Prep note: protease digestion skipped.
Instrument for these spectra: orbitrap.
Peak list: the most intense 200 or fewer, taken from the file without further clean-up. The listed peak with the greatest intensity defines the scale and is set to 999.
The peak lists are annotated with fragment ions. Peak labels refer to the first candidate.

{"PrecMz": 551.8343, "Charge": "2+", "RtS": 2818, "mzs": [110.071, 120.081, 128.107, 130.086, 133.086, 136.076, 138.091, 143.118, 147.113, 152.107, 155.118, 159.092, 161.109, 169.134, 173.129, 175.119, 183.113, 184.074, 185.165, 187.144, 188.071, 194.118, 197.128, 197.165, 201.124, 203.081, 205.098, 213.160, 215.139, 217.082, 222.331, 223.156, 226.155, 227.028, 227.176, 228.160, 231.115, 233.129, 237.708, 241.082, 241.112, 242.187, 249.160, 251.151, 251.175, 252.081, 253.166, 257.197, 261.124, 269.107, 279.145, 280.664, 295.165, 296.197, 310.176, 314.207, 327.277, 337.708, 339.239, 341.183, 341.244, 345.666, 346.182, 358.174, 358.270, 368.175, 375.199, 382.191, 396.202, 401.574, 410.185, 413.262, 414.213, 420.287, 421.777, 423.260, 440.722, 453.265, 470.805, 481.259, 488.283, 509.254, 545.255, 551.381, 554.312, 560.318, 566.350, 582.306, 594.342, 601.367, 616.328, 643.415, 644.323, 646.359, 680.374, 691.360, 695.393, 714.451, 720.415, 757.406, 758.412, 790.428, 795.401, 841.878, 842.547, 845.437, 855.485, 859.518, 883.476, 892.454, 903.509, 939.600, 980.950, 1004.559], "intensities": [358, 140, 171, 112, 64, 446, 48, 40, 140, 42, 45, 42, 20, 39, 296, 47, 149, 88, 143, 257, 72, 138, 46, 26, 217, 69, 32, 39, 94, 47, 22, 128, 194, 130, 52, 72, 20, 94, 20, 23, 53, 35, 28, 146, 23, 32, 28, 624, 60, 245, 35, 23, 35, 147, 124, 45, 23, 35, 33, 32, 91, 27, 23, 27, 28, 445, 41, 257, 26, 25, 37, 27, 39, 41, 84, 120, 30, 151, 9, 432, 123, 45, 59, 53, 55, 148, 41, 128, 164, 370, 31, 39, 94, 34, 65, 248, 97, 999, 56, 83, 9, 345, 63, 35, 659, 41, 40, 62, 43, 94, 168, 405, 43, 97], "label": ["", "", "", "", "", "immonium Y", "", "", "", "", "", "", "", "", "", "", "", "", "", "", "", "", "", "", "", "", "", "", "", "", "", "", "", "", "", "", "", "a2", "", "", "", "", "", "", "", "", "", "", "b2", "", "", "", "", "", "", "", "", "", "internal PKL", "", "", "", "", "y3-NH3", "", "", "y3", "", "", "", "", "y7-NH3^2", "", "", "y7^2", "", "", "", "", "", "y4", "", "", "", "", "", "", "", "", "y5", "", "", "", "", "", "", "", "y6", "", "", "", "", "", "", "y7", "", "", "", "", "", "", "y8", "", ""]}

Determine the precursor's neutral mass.
Subtract 1.00728 from the m/z and multiply the result by 2: 1101.654 Da.

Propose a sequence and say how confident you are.
YPKLILREA (prob. 99%)

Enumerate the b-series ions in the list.
b2.